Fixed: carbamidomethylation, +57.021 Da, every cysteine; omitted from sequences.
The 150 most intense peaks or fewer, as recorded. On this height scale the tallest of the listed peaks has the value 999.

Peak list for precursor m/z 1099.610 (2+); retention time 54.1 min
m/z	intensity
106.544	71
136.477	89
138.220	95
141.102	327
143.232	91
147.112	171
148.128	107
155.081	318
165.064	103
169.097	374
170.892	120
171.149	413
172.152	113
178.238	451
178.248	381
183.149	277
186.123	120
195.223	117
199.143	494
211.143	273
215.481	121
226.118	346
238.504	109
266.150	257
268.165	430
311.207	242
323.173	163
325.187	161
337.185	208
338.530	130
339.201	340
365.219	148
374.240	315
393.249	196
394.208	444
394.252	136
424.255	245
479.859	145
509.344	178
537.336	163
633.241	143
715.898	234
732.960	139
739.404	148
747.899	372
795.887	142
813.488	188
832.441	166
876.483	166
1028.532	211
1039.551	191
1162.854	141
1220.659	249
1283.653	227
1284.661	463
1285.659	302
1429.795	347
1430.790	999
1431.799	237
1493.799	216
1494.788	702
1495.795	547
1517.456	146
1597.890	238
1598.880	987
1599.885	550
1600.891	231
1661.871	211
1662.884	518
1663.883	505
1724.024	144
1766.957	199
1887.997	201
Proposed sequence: VVIGPAPAPITE[Methyl]YELM[Oxidation]IAGVK 40%; or another sequence or form 60%
Peak annotations: 147.112 (y1); 171.149 (a2); 172.152 (a2 isotope); 199.143 (b2); 374.240 (y4); 509.344 (a6); 537.336 (b6); 876.483 (y8); 1039.551 (y9); 1283.653 (y11); 1429.795 (y13-CH4SO); 1493.799 (y13); 1661.871 (y15)

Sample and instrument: This sample is of Prevotella intermedia ATCC 25611 = DSM 20706 origin. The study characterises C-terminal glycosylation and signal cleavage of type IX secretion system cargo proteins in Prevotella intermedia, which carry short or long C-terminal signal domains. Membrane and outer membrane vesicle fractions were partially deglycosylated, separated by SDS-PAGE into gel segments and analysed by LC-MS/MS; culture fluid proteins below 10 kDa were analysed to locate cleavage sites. Sample conditions: strain: ATCC 25611; medium: brain-heart infusion and tryptic soy broth with hemin, vitamin K and cysteine; time: 24 h growth. Enzyme: trypsin. Recorded with HCD fragmentation (instrument: Orbitrap Fusion Lumos).